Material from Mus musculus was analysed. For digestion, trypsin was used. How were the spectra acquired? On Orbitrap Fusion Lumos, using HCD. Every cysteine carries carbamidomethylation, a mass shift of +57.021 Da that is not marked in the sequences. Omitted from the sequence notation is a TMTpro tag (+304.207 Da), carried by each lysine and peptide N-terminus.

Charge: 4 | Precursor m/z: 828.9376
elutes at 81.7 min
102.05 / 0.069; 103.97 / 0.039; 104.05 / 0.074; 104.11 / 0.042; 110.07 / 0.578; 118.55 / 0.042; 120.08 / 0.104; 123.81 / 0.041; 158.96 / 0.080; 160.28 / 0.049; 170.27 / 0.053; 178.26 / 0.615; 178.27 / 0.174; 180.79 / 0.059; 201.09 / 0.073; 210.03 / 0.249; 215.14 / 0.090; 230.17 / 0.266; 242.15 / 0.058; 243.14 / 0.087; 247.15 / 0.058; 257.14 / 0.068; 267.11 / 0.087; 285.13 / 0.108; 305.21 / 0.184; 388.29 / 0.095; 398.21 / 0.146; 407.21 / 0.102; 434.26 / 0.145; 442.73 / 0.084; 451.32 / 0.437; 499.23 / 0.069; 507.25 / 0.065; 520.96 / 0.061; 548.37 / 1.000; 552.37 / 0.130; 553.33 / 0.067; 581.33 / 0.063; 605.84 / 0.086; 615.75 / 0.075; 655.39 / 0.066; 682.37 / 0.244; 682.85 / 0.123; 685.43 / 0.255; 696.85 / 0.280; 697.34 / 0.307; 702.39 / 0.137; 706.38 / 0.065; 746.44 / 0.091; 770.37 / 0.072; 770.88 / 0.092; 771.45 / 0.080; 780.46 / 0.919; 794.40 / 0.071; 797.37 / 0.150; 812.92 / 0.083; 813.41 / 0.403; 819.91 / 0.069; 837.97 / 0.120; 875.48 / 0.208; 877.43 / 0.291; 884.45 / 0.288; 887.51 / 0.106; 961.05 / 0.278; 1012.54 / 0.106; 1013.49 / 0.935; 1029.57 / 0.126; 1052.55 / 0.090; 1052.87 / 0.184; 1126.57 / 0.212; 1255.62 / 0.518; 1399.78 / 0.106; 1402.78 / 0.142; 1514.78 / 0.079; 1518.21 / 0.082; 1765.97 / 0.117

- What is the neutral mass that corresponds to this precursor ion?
  The m/z less the proton mass (1.00728), all multiplied by 4, is 3311.721 Da.

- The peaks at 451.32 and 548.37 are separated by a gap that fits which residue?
  It works out to 97.05, which fits proline (P) (residue mass 97.05).

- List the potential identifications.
  EFTMAEIEHFVDPTEKDHPK - high

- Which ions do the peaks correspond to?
  451.32 [y1+]; 548.37 [y2+]; 685.43 [y3+]; 780.46 [y8++]; 837.97 [y9++]; 887.51 [y10++]; 961.05 [y11++]; 1029.57 [y12++]; 434.26 [b1+]; 581.33 [b2+]; 682.37 [b3+]; 813.41 [b4+]; 884.45 [b5+]; 1013.49 [b6+]; 1126.57 [b7+]; 1255.62 [b8+]; 696.85 [b9++]; 770.37 [b10++]; 819.91 [b11++]; 877.43 [b12++]; 771.45 [y8-H2O++]; 553.33 [a2+]; 201.09 [AE internal]; 215.14 [EI-CO internal]; 243.14 [EI internal]; 247.15 [FV internal]; 257.14 [HF-CO internal]; 267.11 [EH internal]; 285.13 [HF internal]; 499.23 [HFVD internal]; 875.48 [PTEKD internal]; 1012.54 [PTEKDH internal]; 102.05 [E immonium]; 104.05 [M immonium]; 110.07 [H immonium]; 120.08 [F immonium]; 305.21 [tag ion]; 697.34 [b9++ iso1]